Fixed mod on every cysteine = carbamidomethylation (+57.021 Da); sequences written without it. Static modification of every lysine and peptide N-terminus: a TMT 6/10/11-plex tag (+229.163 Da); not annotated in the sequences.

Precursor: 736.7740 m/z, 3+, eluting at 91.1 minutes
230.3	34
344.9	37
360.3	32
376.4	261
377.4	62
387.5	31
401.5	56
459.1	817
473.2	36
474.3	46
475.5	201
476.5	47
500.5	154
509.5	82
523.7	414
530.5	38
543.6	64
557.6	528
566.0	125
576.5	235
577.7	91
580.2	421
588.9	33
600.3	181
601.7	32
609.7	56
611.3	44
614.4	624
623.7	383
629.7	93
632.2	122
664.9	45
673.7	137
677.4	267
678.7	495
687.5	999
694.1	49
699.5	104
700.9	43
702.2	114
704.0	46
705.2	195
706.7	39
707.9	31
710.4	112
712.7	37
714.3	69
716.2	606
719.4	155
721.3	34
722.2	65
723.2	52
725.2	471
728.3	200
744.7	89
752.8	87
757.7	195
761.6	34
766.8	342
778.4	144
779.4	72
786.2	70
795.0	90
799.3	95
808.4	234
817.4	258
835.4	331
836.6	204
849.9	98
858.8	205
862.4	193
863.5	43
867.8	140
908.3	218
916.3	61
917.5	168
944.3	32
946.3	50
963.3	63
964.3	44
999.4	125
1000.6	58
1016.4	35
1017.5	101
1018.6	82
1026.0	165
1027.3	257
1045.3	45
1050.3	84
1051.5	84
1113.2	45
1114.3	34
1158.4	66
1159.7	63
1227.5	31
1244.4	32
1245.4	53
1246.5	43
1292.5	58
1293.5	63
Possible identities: {"KTLDELSQGTTTVK": "99%"}
Mods: only the fixed ones | Monoisotopic mass: 2207.2981 Da | Explained intensity: 50% | Bonds covered: 11 of 13 | From protein: Epiplakin (EPPK1, P58107) | Measured neutral mass: 2207.300 Da | Stretches of unproven order: K1-T2, L3-D4
Fragment assignments:
344.9 → b2^2
376.4 → y1
377.4 → y1 M+1
459.1 → b4^2
475.5 → y2
476.5 → y2 M+1
523.7 → b5^2
576.5 → y3
580.2 → b6^2
614.4 → b7-H2O^2
623.7 → b7^2
677.4 → y4
678.7 → b8-H2O^2
687.5 → b8^2
716.2 → b9^2
757.7 → b10-H2O^2
766.8 → b10^2
835.4 → y6
858.8 → b12-H2O^2
867.8 → b12^2
908.3 → b13-H2O^2
917.5 → b13^2

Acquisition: Species sampled: Homo sapiens. Cleavage enzyme: trypsin. The peptide ions were fragmented by CID; the mass spectrometer was Orbitrap Fusion. MS2 resolution: low (0.5 m/z tolerance).